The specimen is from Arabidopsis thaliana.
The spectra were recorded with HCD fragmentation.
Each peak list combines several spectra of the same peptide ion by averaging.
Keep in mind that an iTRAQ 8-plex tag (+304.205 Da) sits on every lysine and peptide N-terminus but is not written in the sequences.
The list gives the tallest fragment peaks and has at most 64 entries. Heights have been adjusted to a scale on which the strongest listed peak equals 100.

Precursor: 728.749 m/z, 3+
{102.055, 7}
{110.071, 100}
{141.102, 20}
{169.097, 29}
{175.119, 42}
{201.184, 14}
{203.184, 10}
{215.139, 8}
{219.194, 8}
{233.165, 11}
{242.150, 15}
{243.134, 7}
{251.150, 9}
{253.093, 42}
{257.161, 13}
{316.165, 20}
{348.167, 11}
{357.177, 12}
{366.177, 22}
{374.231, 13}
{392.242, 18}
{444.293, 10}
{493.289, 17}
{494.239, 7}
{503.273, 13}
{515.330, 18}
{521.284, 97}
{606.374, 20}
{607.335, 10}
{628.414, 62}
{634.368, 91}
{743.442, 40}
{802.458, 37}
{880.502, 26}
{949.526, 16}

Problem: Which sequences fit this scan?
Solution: SEIPAFLEIHDIAGLVR, probability 99%

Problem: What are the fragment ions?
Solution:
| m/z | ion |
|---|---|
| 175.119 | y1+ +R |
| 444.293 | y4+ +GLV |
| 515.330 | y5+ +A |
| 628.414 | y6+ +I |
| 743.442 | y7+ +D |
| 880.502 | y8+ +H |
| 392.242 | b1+ +S |
| 521.284 | b2+ +E |
| 634.368 | b3+ +I |
| 802.458 | b5+ +PA |
| 949.526 | b6+ +F |
| 257.161 | y2-NH3+ |
| 503.273 | b2-H2O+ |
| 493.289 | a2+ |
| 606.374 | a3+ |
| 141.102 | int PA-CO |
| 169.097 | int PA |
| 215.139 | int EI-CO |
| 242.150 | int IAG |
| 243.134 | int EI |
| 251.150 | int IH |
| 253.093 | int HD |
| 316.165 | int PAF |
| 357.177 | int DIAG |
| 366.177 | int IHD |
| 102.055 | Imm-E |
| 110.071 | Imm-H |